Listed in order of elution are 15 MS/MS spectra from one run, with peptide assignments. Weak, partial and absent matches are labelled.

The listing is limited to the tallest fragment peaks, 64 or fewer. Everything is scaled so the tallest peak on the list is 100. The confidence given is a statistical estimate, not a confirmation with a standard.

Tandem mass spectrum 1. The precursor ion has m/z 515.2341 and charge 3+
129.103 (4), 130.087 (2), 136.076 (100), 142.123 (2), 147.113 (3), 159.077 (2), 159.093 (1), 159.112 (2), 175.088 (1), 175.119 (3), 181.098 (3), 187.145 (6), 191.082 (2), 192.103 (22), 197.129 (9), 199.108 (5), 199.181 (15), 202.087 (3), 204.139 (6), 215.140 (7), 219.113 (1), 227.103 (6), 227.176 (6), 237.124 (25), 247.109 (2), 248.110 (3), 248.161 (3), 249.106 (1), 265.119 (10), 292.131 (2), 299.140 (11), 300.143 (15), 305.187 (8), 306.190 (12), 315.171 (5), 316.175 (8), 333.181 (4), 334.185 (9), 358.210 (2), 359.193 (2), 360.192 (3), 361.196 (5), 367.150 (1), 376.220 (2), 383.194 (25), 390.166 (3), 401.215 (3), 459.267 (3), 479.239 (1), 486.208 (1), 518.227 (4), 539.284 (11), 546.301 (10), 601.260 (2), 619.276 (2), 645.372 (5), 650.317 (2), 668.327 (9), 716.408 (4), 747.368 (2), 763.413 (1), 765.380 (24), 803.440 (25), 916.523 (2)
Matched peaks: nothing assigned
Plausible peptides: unknown

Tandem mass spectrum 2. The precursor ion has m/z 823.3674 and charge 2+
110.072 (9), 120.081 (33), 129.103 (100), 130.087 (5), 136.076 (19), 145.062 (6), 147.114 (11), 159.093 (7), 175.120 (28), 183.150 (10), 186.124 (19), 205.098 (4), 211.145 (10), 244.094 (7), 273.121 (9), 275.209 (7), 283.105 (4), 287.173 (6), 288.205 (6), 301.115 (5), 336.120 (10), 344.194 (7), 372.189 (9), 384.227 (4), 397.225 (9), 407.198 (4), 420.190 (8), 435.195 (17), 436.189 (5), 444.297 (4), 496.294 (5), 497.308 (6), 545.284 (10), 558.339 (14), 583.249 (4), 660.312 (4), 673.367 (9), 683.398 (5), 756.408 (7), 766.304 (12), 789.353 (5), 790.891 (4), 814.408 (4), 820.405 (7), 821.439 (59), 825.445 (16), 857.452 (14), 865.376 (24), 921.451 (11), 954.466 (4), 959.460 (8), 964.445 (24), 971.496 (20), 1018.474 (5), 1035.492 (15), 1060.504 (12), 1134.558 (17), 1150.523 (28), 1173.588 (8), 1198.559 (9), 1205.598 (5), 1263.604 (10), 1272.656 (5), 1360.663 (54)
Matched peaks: 175.12 = y1 +R; 288.21 = y2 +L; 444.30 = y4 +GV; 558.34 = y5 +N; 673.37 = y6 +D; 820.41 = y7 +M[Oxidation]; 921.45 = y8 +T; 1035.49 = y9 +N; 1198.56 = y10 +Y; 205.10 = b2 +FG; 756.41 = y7-CH4SO; 857.45 = y8-CH4SO; 971.50 = y9-CH4SO; 1018.47 = y9-NH3; 1134.56 = y10-CH4SO; 1205.60 = y11-CH4SO; 120.08 = F immonium; 136.08 = Y immonium
Plausible peptides:
- FGN[Deamidated]GAYNTM[Oxidation]DNGVLR [high, 90%]

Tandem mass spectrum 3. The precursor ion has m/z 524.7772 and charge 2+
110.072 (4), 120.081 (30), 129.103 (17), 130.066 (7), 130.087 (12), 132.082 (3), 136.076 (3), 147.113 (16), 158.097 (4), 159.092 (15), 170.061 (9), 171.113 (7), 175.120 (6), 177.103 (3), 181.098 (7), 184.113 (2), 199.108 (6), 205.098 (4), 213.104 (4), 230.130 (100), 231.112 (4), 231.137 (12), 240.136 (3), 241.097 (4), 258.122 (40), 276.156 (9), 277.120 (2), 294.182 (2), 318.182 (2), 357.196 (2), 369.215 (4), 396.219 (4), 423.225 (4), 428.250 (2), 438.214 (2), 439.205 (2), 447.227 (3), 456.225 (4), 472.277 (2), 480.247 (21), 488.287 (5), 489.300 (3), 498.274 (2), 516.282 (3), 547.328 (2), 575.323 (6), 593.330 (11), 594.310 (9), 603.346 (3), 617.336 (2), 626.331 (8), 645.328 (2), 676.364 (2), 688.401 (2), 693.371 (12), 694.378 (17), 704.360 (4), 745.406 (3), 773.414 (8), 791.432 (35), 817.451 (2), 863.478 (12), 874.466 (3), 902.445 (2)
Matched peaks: nothing assigned
Plausible peptides: none found

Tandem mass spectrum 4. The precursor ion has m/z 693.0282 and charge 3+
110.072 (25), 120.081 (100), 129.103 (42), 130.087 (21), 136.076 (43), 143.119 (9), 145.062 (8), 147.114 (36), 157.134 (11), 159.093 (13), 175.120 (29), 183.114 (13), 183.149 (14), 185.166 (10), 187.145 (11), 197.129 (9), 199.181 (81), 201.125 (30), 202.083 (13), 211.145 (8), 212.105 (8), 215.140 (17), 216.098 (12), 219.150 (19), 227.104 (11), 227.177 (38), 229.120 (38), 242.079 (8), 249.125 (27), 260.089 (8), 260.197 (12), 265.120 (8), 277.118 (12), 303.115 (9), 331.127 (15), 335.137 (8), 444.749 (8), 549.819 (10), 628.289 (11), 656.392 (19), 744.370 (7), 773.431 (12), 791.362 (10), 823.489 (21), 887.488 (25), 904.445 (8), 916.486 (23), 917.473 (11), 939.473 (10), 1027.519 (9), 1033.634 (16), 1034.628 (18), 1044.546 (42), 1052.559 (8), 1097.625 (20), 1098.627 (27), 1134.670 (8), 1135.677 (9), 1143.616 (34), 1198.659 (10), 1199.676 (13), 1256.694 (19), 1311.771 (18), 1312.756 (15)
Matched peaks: 175.12 = y1 +R; 773.43 = y6; 916.49 = y7 +E[Methyl]; 1044.55 = y8 +Q; 1143.62 = y9 +V; 1256.69 = y10 +L; 227.18 = b2 +LL; 1027.52 = y8-NH3; 199.18 = a2; 303.12 = int. GNM; 335.14 = int. YGN; 136.08 = Y immonium
Plausible peptides:
- LLEYGNMLVQE[Methyl]QENVKR [low, 40%]

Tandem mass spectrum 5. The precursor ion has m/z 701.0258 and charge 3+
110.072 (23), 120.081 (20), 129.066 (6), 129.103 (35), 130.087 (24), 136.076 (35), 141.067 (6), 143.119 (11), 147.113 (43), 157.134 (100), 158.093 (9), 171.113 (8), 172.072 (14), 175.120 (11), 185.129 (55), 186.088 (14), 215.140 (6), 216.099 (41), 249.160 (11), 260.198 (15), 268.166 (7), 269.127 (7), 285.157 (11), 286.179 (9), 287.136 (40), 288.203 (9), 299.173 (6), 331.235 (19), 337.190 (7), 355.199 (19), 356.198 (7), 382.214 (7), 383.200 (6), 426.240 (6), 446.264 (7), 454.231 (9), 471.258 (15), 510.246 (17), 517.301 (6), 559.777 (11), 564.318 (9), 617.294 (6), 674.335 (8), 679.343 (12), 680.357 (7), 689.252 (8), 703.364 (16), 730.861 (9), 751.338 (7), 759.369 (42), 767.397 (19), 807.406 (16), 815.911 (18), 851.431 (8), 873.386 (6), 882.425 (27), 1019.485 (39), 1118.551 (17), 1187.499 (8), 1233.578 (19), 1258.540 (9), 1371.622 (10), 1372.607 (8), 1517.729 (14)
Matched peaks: nothing assigned
Plausible peptides: not identified

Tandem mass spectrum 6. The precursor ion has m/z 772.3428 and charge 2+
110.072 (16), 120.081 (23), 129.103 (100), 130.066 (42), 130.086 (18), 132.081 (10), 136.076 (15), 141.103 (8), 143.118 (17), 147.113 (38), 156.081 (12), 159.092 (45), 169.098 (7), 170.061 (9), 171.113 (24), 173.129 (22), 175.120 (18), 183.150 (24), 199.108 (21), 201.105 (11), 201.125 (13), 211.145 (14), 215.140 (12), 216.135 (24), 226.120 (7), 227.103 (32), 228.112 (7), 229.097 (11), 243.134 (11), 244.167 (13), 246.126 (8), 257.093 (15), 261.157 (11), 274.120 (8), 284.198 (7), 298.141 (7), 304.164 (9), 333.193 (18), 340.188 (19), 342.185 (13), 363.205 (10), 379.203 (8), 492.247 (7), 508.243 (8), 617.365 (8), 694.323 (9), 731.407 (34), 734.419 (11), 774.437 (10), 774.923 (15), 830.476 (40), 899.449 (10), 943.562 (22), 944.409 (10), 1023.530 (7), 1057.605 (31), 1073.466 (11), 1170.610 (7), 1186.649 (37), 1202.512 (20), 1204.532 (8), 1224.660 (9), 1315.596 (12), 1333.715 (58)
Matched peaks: nothing assigned
Plausible peptides: not identified

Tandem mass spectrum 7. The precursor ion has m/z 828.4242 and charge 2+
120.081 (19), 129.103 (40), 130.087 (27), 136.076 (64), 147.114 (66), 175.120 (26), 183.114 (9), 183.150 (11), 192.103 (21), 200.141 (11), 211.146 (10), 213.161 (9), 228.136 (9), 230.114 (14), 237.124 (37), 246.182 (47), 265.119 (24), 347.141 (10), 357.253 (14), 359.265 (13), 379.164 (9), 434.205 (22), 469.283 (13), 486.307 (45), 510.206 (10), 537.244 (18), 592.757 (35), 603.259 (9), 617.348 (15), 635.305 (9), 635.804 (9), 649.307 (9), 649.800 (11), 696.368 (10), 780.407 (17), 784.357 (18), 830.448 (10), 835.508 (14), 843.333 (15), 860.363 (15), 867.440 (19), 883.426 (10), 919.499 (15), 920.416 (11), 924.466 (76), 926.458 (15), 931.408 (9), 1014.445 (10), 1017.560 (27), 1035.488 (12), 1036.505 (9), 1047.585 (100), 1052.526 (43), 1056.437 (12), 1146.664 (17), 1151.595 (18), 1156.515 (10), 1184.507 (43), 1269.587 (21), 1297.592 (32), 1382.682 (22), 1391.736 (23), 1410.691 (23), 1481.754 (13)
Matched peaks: 147.11 = y1 +K; 246.18 = y2 +V; 359.27 = y3 +I; 1047.59 = y9; 1146.66 = y10 +V; 1391.74 = y13 +GGM; 696.37 = y13^2; 265.12 = b2 +YT; 379.16 = b4 +GG; 510.21 = b5 +M; 843.33 = b8 +VPD[Cation:Na]; 1056.44 = b10 +VN; 1184.51 = b11 +Q; 1297.59 = b12 +I; 1410.69 = b13 +I; 129.10 = y1-H2O; 130.09 = y1-NH3; 237.12 = a2; 1156.52 = a11; 1382.68 = a13; 213.16 = int. IV; 347.14 = int. TGGM; 469.28 = int. NQII; 136.08 = Y immonium
Plausible peptides:
- YTGGMVPDVNQIIVK with a sodium ion in place of a proton (+21.982 Da); the site is not settled [high, 90%]

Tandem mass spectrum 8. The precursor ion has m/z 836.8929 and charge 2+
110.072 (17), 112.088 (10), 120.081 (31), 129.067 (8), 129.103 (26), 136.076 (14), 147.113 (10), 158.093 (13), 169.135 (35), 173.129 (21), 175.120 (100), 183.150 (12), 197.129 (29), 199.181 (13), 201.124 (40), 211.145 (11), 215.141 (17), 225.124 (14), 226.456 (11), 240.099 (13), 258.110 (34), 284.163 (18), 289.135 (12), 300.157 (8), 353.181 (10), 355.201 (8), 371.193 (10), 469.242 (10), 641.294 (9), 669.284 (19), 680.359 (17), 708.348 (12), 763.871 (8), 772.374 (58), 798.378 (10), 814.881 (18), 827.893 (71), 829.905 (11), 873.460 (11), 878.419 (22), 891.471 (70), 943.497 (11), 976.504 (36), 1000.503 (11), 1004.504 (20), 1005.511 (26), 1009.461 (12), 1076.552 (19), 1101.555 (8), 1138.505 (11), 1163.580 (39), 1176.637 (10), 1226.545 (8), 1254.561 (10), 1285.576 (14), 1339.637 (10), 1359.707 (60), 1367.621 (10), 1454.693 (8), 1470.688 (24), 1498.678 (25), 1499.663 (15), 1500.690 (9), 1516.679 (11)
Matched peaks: 175.12 = y1 +R; 873.46 = y9; 1004.50 = y10 +M; 708.35 = y13^2 +IFE[Cation:Na]; 772.37 = y14^2 +Q; 258.11 = b2 +EQ; 371.19 = b3 +I; 669.28 = b5 +FE[Cation:Na]; 1254.56 = b12; 1367.62 = b13 +I; 1498.68 = b14 +M; 158.09 = y1-NH3; 289.14 = y2-NH3; 1138.51 = y11-NH3; 1285.58 = y12-NH3; 763.87 = y14-NH3^2; 240.10 = b2-H2O; 353.18 = b3-H2O; 641.29 = a5; 1226.55 = a12; 1339.64 = a13; 827.89 = parent-H2O^2; 112.09 = R-NH3 immonium; 120.08 = F immonium
Plausible peptides:
- EQIFEMPTGGAAIMR and a sodium ion in place of a proton (+21.982 Da), position not fixed by the fragments [high, 90%]

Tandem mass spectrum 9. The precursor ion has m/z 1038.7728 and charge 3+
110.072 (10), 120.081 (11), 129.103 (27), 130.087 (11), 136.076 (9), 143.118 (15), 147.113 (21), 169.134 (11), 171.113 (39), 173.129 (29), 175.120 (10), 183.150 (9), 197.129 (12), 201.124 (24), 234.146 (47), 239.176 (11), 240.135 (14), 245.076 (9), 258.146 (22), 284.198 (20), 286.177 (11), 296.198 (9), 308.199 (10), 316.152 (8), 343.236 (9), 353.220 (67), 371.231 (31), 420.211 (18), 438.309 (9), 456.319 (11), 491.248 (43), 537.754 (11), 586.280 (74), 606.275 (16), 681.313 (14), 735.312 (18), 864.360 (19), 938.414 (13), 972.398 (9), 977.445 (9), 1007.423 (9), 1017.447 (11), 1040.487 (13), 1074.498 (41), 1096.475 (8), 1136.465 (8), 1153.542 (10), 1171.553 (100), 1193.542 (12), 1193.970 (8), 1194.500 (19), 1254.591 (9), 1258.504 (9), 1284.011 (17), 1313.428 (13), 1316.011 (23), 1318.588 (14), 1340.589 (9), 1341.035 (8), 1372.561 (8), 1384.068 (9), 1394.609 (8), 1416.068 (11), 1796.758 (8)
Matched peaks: 147.11 = y1 +K; 234.15 = y2 +S; 420.21 = y4 +GE; 491.25 = y5 +A; 606.28 = y6 +D; 735.31 = y7 +E; 864.36 = y8 +E; 977.45 = y9 +L; 1074.50 = y10 +P; 537.75 = y10^2; 1171.55 = y11 +P; 586.28 = y11^2; 1318.59 = y12 +M[Oxidation]; 1007.42 = y19^2; 1136.47 = y21^2 +EE; 1193.97 = y22^2 +D; 1258.50 = y23^2 +E; 1316.01 = y24^2 +D; 1372.56 = y25^2 +I; 1416.07 = y26^2 +S; 171.11 = b2 +LG; 284.20 = b3 +L; 371.23 = b4 +S; 1394.61 = b13; 129.10 = y1-H2O; 130.09 = y1-NH3; 1153.54 = y11-H2O; 1254.59 = y12-CH4SO; 1284.01 = y24-CH4SO^2; 1384.07 = y26-CH4SO^2; 353.22 = b4-H2O; 143.12 = a2; 343.24 = a4; 1017.45 = parent-CH4SO^3; 173.13 = int. LS-CO; 201.12 = int. LS; 240.14 = int. GLS-H2O; 245.08 = int. DE; 258.15 = int. GLS; 308.20 = int. PPL; 316.15 = int. SID; 681.31 = int. PPLEED
Plausible peptides:
- LGLSIDEDEEAAEADTDM[Oxidation]PPLEEDAGESK with a sodium ion in place of a proton (+21.982 Da); the site is not settled [high, 90%]

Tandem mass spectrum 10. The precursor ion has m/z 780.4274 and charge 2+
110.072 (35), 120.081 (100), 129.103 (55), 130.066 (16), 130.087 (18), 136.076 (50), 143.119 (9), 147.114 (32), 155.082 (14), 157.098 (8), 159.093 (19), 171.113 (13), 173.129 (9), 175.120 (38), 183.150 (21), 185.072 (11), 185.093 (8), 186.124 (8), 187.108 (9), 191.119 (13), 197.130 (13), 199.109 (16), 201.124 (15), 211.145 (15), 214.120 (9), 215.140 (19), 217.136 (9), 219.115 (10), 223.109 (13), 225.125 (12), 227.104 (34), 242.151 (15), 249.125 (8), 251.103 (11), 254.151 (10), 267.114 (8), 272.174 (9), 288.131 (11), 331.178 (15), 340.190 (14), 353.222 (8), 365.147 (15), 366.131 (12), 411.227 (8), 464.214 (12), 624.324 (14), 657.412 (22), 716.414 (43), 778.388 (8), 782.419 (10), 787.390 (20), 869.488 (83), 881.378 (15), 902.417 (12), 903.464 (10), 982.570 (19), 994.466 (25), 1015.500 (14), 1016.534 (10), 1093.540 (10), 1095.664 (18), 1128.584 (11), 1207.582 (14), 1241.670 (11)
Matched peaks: 175.12 = y1 +R; 657.41 = y6; 869.49 = y8 +PD; 982.57 = y9 +I; 1095.66 = y10 +L; 251.10 = b2 +SY; 366.13 = b3 +N[Deamidated]; 223.11 = a2; 242.15 = int. GIA; 136.08 = Y immonium
Plausible peptides:
- SYN[Deamidated]VLIPDQGIALR [low, 60%]
- SYNVLIPDQGIALR with an M+1 precursor [very low, 35%]

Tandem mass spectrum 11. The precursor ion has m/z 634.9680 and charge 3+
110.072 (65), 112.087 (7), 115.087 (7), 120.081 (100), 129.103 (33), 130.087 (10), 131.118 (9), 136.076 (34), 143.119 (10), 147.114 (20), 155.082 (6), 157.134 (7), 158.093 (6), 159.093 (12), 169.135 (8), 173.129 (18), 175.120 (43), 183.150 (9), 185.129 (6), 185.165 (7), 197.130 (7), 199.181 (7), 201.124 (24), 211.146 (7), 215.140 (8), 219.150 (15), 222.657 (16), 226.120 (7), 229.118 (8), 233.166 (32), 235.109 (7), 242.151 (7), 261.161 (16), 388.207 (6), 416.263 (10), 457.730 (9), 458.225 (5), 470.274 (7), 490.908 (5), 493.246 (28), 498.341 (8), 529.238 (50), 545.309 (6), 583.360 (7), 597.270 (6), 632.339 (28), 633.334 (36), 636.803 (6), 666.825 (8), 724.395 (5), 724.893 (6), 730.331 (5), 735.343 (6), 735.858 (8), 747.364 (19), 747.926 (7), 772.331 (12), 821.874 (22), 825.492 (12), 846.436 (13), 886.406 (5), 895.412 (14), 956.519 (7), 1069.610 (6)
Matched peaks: 175.12 = y1 +R; 416.26 = y4 +GLA; 545.31 = y5 +E; 632.34 = y6 +S; 747.36 = y7 +D; 846.44 = y8 +V; 821.87 = y15^2; 895.41 = y16^2 +F; 261.16 = b2 +LF; 158.09 = y1-NH3; 886.41 = y16-H2O^2; 233.17 = a2; 242.15 = int. GLA; 112.09 = R-NH3 immonium; 120.08 = F immonium; 136.08 = Y immonium
Plausible peptides:
- LFVGNLPYDVDSEGLAR with a calcium ion in place of two protons (+37.947 Da); the site is not settled [high, 90%]

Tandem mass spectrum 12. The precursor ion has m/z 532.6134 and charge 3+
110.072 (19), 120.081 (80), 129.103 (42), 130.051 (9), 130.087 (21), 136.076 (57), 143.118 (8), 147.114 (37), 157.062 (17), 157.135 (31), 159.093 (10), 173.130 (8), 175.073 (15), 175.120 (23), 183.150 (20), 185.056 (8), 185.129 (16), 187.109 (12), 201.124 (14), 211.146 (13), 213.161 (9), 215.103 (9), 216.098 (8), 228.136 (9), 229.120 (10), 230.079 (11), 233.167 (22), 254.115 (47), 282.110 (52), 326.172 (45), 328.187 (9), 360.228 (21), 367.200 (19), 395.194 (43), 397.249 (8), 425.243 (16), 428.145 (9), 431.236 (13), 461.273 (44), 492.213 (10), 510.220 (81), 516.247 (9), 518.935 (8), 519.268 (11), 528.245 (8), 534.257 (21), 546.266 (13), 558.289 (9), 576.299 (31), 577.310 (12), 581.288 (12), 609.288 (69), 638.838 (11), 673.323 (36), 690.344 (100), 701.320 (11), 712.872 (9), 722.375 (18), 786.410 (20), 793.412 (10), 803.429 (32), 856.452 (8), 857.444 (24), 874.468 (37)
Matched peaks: 147.11 = y1 +K; 360.23 = y4 +GGV; 461.27 = y5 +T; 576.30 = y6 +D; 690.34 = y7 +N; 803.43 = y8 +I; 874.47 = y9 +A; 510.22 = b5; 609.29 = b6 +V; 722.38 = b7 +I; 793.41 = b8 +A; 129.10 = y1-H2O; 130.09 = y1-NH3; 558.29 = y6-H2O; 673.32 = y7-NH3; 786.41 = y8-NH3; 856.45 = y9-H2O; 857.44 = y9-NH3; 185.06 = b2-H2O; 282.11 = b3-H2O; 395.19 = b4-H2O; 492.21 = b5-H2O; 175.07 = a2; 157.14 = int. IA-CO; 183.15 = int. PL-CO; 185.13 = int. IA; 211.15 = int. PL; 213.16 = int. VI; 216.10 = int. TGG; 228.14 = int. IN; 230.08 = int. ND
Plausible peptides:
- DSPLD[Dehydrated]VIAINDTGGVK [very low, 35%]
- DS[Dehydrated]PLDVIAINDTGGVK [very low, 25%]
- D[Dehydrated]SPLDVIAINDTGGVK [very low, 25%]

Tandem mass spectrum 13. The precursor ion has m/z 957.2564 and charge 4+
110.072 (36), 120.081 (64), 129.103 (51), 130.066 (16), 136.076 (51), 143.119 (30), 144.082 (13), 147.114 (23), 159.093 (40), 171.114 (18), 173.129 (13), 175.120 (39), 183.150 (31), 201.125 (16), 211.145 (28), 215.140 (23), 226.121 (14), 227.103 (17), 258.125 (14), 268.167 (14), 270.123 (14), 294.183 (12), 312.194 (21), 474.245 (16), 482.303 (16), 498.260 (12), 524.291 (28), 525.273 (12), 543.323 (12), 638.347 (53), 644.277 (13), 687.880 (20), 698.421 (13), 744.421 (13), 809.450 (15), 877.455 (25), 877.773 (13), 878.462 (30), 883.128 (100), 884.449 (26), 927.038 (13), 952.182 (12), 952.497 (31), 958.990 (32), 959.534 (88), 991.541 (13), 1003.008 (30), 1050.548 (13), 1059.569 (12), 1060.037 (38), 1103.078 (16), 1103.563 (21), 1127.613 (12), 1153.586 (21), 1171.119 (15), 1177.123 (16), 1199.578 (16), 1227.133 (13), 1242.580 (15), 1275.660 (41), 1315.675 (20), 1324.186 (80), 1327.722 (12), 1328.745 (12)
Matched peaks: 147.11 = y1 +K; 543.32 = y5; 1127.61 = y10; 1327.72 = y12 +SI; 524.29 = y14^3 +KD; 952.50 = y17^2 +FN[Deamidated]A; 1003.01 = y18^2 +T; 1059.57 = y19^2 +I; 1103.08 = y20^2 +S; 1153.59 = y21^2 +T; 1227.13 = y22^2 +F; 1275.66 = y23^2 +P; 1324.19 = y24^2 +P; 883.13 = y24^3; 171.11 = b2 +GL; 268.17 = b3 +P; 482.30 = b5 +LT; 129.10 = y1-H2O; 201.13 = y2-NH3; 1050.55 = y19-H2O^2; 1315.68 = y24-NH3^2; 143.12 = a2; 294.18 = int. PLT-H2O; 312.19 = int. PLT; 120.08 = F immonium
Plausible peptides:
- GLPLTPESLASLPPFTSITFN[Deamidated]AKDSIGENRKPEVAK [moderate, 75%]

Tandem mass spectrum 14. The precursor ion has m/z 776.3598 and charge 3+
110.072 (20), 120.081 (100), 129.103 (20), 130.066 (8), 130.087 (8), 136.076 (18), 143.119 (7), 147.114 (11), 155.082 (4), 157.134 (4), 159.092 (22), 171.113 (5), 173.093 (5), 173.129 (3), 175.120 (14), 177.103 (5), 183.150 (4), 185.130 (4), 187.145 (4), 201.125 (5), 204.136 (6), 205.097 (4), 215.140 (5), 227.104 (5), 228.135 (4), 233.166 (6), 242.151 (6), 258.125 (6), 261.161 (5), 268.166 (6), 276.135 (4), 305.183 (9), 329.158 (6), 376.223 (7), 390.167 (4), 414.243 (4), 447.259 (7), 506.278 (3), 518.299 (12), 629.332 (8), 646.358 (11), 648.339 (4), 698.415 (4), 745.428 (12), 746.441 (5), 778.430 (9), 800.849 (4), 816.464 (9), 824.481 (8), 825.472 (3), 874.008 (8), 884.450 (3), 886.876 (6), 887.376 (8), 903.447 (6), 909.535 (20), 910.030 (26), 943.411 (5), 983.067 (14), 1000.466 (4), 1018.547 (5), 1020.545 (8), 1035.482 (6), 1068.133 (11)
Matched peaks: 175.12 = y1 +R; 506.28 = y4 +VMT; 903.45 = y8; 886.88 = y15^2; 943.41 = y16^2 +I; 1035.48 = y18^2 +AL; 258.13 = b2 +WA; 329.16 = b3 +A; 1000.47 = y9-NH3; 120.08 = F immonium; 159.09 = W immonium; 887.38 = y15^2+i
Plausible peptides:
- WAALIGDFNNWNPNADVMTR + a sodium ion in place of a proton (+21.982 Da) (site open) [low, 40%]

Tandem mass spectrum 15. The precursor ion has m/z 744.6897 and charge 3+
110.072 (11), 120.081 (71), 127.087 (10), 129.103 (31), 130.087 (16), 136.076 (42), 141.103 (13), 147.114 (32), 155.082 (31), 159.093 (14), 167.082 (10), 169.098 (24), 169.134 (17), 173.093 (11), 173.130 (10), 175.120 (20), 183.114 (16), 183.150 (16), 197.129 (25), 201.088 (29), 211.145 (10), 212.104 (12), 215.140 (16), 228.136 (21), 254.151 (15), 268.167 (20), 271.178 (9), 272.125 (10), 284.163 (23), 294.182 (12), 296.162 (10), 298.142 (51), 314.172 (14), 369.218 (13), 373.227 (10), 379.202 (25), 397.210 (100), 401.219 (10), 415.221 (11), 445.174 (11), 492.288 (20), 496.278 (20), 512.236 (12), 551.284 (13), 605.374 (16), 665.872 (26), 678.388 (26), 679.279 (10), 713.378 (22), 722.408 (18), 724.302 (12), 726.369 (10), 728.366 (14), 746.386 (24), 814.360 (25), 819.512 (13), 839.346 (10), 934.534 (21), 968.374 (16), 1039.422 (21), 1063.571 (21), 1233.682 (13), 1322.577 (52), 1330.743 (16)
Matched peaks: 147.11 = y1 +K; 379.20 = y3 +MT; 298.14 = y5^2 +TD; 512.24 = y9^2; 201.09 = b2 +AE; 272.13 = b3 +A; 129.10 = y1-H2O; 130.09 = y1-NH3; 173.09 = a2; 110.07 = H immonium; 136.08 = Y immonium
Plausible peptides:
- AEAHEKLEHYDEAITDMTK with an M+1 precursor [very low, 30%]

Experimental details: Digestion: trypsin. Ions fragmented via HCD.